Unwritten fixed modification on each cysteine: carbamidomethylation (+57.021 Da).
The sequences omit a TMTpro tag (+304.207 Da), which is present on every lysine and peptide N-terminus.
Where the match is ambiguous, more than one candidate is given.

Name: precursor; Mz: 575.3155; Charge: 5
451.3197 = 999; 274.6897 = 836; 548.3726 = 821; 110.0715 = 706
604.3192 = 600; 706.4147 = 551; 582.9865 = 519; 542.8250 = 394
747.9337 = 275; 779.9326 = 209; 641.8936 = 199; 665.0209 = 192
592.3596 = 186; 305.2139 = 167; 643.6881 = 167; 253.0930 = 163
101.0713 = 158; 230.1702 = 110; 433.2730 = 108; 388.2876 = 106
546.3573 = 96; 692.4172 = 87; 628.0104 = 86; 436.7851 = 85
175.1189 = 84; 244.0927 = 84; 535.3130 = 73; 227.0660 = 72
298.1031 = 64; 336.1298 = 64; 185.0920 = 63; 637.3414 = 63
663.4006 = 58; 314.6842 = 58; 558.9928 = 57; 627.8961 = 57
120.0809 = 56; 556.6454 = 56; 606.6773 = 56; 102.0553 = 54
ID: QLVARPDVVEM(ox)HDVTAQDPK
Confidence: 0.99
Also possible: none found
Formula: C112[13C]14H208N30[15N]4O39S
Explained intensity: 74%
Protein: Splicing factor 3B subunit 2 (SF3B2, Q13435)
Protein positions: 467-486
Taxon: Homo sapiens
Neutral mass: 2871.541 Da
Labelled peaks:
101.0713,Imm-Q
102.0553,Imm-E
110.0715,Imm-H
244.0927,internal-QD
253.0930,internal-HD
274.6897,y2^2+
305.2139,intact tag
433.2730,b1
436.7851,b5^2+
451.3197,y1
542.8250,b7^2+
546.3573,b2
548.3726,y2
592.3596,b8^2+
604.3192,b13^3+
637.3414,b14^3+
641.8936,b9^2+
663.4006,y3
706.4147,b10^2+
779.9326,b11^2+

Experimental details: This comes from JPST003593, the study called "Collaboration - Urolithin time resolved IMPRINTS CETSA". Taxonomy: Homo sapiens. Sample conditions: strain: HEK293; material: cells; fraction: 8. The protease used was trypsin. The fragmentation method was HCD, and the measurements were made on Q Exactive.